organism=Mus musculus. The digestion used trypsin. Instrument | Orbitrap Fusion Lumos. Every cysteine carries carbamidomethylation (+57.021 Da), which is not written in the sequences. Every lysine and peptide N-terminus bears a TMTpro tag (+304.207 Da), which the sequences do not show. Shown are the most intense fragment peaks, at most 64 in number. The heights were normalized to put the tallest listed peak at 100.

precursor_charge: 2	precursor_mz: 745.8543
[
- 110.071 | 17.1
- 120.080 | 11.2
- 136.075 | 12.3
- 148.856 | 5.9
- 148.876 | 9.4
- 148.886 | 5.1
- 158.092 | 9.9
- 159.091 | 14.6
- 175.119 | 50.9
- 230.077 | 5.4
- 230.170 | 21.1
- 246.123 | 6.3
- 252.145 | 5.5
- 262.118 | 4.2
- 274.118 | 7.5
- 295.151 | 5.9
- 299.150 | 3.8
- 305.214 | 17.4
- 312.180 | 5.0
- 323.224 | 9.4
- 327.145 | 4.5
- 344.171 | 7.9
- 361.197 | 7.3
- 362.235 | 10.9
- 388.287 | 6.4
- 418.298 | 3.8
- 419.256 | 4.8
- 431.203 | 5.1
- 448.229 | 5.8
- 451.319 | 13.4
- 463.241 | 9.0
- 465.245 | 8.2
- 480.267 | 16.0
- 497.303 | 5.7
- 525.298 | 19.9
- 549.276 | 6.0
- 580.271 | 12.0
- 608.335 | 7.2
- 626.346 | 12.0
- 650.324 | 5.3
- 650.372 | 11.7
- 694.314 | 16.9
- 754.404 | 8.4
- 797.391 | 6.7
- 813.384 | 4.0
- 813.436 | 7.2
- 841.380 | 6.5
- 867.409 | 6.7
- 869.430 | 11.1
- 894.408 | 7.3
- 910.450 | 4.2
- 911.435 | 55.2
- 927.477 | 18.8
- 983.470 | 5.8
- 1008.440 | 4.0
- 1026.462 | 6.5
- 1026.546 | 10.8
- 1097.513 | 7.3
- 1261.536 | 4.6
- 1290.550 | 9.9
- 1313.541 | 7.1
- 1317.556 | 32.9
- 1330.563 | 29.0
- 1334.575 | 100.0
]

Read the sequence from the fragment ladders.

The neutral mass is 1489.694 Da for the 2+ precursor at m/z 745.8543.

We read the y series from the C-terminus, starting from water plus a proton (19.018):
y1 175.119: +156.101 = R
y2 361.197: +186.078 = W
y3 448.229: +87.032 = S
y4 549.276: +101.047 = T
y5 650.324: +101.048 = T
y6 797.391: +147.067 = F
y7 911.435: +114.044 = N
y8 1026.462: +115.027 = D
Final y -> MH+: 464.24 = C(+57.02) with the terminal +304.21

The b ions, taken from the N-terminus, build up from a proton (1.007):
b1 465.245: +464.238 = C(+57.02) with the terminal +304.21
b2 580.271: +115.026 = D
b3 694.314: +114.043 = N
b4 841.380: +147.066 = F

The peptide in the match is CDNFTTSWR, at 1489.694 Da by calculation.

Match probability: 99%
Ions assigned:
* 911.44 = y7+
* 175.12 = y1+
* 305.21 = whole tag
* 694.31 = b3+
* 159.09 = immonium W
* 580.27 = b2+
* 120.08 = immonium F
* 158.09 = y1-NH3+
* 465.25 = b1+
* 344.17 = y2-NH3+
* 894.41 = y7-NH3+
* 361.20 = y2+
* 797.39 = y6+
* 841.38 = b4+
* 1026.46 = y8+
* 549.28 = y4+
* 448.23 = y3+
* 650.32 = y5+
* 431.20 = y3-NH3+
* 813.38 = a4+
Looks chimeric with: GYTQDNNIVNYGIPAHR/3 at m/z 746.05, with y2+ 312.18, y4+ 480.27, b2+ 525.30, b3+ 626.35, y6+ 650.37, b4+ 754.40, y7+ 813.44, b5+ 869.43, y8+ 927.48, b6+ 983.47, y9+ 1026.55, b7+ 1097.51